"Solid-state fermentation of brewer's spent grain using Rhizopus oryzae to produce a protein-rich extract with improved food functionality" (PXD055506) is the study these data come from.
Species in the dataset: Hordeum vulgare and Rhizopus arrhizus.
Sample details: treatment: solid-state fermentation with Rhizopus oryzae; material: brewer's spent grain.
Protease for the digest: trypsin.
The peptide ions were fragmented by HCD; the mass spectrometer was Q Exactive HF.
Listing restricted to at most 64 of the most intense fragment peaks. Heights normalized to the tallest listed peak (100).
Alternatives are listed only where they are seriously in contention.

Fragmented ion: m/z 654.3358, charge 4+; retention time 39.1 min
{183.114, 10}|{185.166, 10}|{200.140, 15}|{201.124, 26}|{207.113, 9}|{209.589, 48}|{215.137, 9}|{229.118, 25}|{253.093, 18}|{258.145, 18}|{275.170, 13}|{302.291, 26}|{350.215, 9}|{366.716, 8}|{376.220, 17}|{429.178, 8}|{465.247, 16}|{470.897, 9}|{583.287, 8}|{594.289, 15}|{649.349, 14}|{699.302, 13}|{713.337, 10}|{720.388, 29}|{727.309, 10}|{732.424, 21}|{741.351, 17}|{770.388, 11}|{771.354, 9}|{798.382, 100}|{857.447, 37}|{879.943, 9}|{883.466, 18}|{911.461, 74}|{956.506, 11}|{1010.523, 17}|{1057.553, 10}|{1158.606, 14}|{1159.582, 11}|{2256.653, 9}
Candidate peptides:
1) VLHDEFGIVEGLM[Oxidation]TTVHATTATQK: confident
Modifications: oxidation on M13 | Theoretical neutral mass: 2613.3109 Da | Precursor error: +1.2 ppm | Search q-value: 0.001 | Protein match: Glyceraldehyde 3-phosphate dehydrogenase catalytic domain-containing protein (G6F51_013672, A0A9P6XRY4) | Residues: 34-57 | Precursor neutral mass: 2613.314 Da | Order not fixed by the main ion series: V1-H3, E10-M13, T19-A21, Q23-K24
Explained peaks: 183.114: TV-18 internal | 185.166: a2 | 201.124: TV internal | 229.118: VE internal | 253.093: HD internal | 258.145: y2-17 | 275.170: y2 | 350.215: b3 | 376.220: y3 | 465.247: b4 | 594.289: b5 | 649.349: y6 | 720.388: y7 | 741.351: b6 | 770.388: b14-18^2 | 798.382: b7 | 857.447: y8 | 883.466: a8 | 911.461: b8 | 956.506: y9 | 1010.523: b9 | 1057.553: y10 | 1158.606: y11